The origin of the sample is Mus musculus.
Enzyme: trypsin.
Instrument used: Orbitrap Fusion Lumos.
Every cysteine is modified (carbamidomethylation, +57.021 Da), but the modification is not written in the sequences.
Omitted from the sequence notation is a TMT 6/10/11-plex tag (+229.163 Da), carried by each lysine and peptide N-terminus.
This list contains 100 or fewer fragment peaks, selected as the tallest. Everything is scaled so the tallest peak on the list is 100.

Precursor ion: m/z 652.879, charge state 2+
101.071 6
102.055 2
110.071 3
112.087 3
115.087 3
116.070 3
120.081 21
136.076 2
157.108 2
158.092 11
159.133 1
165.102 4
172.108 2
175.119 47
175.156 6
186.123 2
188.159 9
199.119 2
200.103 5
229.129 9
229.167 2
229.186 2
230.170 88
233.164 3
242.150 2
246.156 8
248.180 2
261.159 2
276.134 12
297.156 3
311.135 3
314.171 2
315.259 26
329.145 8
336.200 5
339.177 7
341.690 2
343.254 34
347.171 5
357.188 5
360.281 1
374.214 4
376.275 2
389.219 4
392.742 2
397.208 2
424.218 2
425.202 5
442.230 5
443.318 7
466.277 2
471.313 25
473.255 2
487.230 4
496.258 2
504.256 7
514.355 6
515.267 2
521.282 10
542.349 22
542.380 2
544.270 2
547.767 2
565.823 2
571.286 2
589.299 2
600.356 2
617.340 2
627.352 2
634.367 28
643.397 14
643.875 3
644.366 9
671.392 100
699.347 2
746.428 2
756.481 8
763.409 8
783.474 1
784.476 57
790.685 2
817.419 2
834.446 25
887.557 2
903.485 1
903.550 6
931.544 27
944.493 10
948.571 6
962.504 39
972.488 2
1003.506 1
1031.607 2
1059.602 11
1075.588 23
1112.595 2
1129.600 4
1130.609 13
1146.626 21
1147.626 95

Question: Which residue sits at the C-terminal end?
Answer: R, arginine.

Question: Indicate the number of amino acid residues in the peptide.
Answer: It has 9 residues.

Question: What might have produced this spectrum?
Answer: LQAEIFQAR
ID confidence: firm

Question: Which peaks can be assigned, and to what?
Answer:
* 101.071 = immonium Q
* 102.055 = immonium E
* 112.087 = immonium R-17
* 120.081 = immonium F
* 157.108 = y1-18
* 158.092 = y1-17
* 172.108 = int QA-28
* 175.119 = y1
* 200.103 = int QA
* 229.129 = y2-17
* 230.170 = tag ion
* 233.164 = int IF-28
* 246.156 = y2
* 261.159 = int IF
* 276.134 = int FQ
* 311.135 = int QAE-18
* 314.171 = int AEI
* 315.259 = a1
* 329.145 = int QAE
* 343.254 = b1
* 347.171 = int FQA
* 357.188 = y3-17
* 374.214 = y3
* 389.219 = int IFQ
* 442.230 = int QAEI
* 443.318 = a2
* 471.313 = b2
* 504.256 = y4-17
* 514.355 = a3
* 521.282 = y4
* 542.349 = b3
* 617.340 = y5-17
* 634.367 = y5
* 643.397 = a4
* 643.875 = prec-18^2+
* 644.366 = prec-17^2+
* 671.392 = b4
* 756.481 = a5
* 763.409 = y6
* 784.476 = b5
* 817.419 = y7-17
* 834.446 = y7
* 903.550 = a6
* 931.544 = b6
* 944.493 = y8-18
* 962.504 = y8
* 1031.607 = a7
* 1059.602 = b7

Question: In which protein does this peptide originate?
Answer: Apolipoprotein E (Apoe, P08226), residues 262 to 270.